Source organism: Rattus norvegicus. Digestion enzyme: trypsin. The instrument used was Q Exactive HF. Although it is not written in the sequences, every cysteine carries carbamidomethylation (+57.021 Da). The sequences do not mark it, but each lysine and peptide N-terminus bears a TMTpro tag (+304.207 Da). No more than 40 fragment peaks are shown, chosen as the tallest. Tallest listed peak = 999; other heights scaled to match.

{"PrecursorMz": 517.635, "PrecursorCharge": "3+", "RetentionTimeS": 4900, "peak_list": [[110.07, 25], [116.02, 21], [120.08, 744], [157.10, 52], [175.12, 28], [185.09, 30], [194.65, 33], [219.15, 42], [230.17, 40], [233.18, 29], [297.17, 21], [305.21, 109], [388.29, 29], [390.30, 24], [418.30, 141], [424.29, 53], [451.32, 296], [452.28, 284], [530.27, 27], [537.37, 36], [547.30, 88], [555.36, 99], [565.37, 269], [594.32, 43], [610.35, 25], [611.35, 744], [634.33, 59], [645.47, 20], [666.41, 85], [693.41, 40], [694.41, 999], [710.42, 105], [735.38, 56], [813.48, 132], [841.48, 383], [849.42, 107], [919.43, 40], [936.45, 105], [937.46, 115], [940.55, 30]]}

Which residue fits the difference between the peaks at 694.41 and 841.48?
They sit 147.07 apart, and that matches phenylalanine (F) (residue mass 147.07).

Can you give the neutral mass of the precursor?
Neutral mass: 1549.883 Da; formula: (m/z − 1.00728) × 3.

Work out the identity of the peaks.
{"120.08": "imm(F)", "305.21": "cleaved tag", "424.29": "a1", "451.32": "y1", "452.28": "b1", "537.37": "a2", "565.37": "b2", "594.32": "y2-NH3", "611.35": "y2", "666.41": "a3", "694.41": "b3", "710.42": "y3", "813.48": "a4", "841.48": "b4", "940.55": "b5"}

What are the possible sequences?
* FIEFVCK: 0.99

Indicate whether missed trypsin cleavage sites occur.
No, none.

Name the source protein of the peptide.
E3 ubiquitin-protein ligase HACE1 (Hace1, D3ZBM7), residues 476 to 482; number of other genes with the same peptide: 1.

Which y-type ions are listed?
y1, y2 and y3.